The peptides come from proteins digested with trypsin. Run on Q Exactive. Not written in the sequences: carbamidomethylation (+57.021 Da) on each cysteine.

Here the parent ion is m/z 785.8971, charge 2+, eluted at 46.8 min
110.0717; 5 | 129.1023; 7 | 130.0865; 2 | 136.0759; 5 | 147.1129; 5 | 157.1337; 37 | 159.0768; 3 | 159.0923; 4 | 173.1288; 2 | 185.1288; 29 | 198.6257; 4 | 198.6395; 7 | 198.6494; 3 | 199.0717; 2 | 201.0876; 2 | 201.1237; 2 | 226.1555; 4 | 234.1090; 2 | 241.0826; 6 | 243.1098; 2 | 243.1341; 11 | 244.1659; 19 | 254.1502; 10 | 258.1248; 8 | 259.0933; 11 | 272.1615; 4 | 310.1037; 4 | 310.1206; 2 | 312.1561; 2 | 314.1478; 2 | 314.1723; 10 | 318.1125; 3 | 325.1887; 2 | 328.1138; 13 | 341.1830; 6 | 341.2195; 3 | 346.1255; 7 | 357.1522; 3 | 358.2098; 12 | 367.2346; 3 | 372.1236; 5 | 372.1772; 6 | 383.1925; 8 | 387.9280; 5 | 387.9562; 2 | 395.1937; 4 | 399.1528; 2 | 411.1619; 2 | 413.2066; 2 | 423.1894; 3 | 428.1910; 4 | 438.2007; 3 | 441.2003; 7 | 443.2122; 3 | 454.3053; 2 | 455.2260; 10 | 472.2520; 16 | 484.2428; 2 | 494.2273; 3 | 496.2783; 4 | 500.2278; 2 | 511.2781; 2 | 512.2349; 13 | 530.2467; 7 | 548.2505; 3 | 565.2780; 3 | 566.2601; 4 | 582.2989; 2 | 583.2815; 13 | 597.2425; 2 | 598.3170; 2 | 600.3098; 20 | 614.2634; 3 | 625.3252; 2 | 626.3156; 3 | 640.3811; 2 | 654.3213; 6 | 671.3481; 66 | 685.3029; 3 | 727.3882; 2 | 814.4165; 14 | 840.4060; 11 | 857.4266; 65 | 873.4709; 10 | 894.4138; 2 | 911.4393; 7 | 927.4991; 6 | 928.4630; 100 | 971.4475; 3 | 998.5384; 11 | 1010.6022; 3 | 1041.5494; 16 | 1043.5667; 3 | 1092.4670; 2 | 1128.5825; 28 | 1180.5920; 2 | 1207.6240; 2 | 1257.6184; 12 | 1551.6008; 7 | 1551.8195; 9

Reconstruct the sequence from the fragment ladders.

Precursor at m/z 785.8971 and 2+, hence neutral mass 1569.780 Da.

y series (read from the C-terminus; start 19.018, water plus a proton):
y1 147.1129: +128.0951 = K
y2 244.1659: +97.0530 = P
y3 358.2098: +114.0439 = N
y4 472.2520: +114.0422 = N
y5 600.3098: +128.0578 = Q
y6 671.3481: +71.0383 = A
y7 857.4266: +186.0785 = W
y8 928.4630: +71.0364 = A
y9 1041.5494: +113.0864 = L/I
y10 1128.5825: +87.0331 = S
y11 1257.6184: +129.0359 = E
From the last y ion to the intact peptide (MH+): 313.17 = a gap (residues unknown)

For the b series, read from the N-terminus and start from a proton (1.007):
b2 185.1288: +184.1215 = possibly A + L/I (order not shown)
b3 314.1723: +129.0435 = E
b4 443.2122: +129.0399 = E
b5 530.2467: +87.0345 = S

So far the sequence reads {184.1215}EESLAWAQNNPK, with masses in place of the unread parts. Read L as L or I.

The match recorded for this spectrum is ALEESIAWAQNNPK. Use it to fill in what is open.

AL weighs 184.121, for the gap of 184.1215.
The whole peptide comes to 1569.779 Da, against 1569.780 measured.

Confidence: near certain
Peaks accounted for:
147.11 → y1
244.17 → y2
358.21 → y3
472.25 → y4
600.31 → y5
671.35 → y6
857.43 → y7
928.46 → y8
1041.55 → y9
1128.58 → y10
1257.62 → y11
185.13 → b2
314.17 → b3
443.21 → b4
530.25 → b5
129.10 → y1-H2O
130.09 → y1-NH3
226.16 → y2-H2O
341.18 → y3-NH3
455.23 → y4-NH3
583.28 → y5-NH3
654.32 → y6-NH3
840.41 → y7-NH3
911.44 → y8-NH3
512.23 → b5-H2O
625.33 → b6-H2O
157.13 → a2
173.13 → internal SI-CO
201.12 → internal SI
241.08 → internal EE-H2O
243.11 → internal QN
243.13 → internal LE
254.15 → internal SIA-H2O
258.12 → internal AW
259.09 → internal EE
272.16 → internal SIA
314.15 → internal AQN
328.11 → internal EES-H2O
346.13 → internal EES
357.15 → internal QNN
372.18 → internal LEE
428.19 → internal AQNN
500.23 → internal WAQN
159.09 → immonium W